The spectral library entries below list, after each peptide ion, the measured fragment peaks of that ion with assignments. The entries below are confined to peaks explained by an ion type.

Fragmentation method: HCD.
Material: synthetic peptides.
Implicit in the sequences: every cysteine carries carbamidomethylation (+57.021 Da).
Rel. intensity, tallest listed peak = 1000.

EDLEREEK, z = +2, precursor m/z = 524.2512
102.05 [80] a1
129.10 [469] y1-H2O
130.09 [155] y1-NH3
147.11 [274] y1
217.08 [30] a2
227.06 [49] b2-H2O
245.08 [112] b2
258.14 [115] y2-H2O
402.22 [268] y6²⁺
459.73 [127] y7²⁺
515.25 [1000] precursor-H2O²⁺
561.30 [81] y4
643.30 [45] b5
672.32 [34] y5-H2O
690.34 [173] y5
744.35 [59] a6
754.33 [86] b6-H2O
772.35 [198] b6
803.43 [134] y6
883.37 [110] b7-H2O
901.39 [165] b7
918.45 [64] y7
Estimated confidence: almost certain, 99%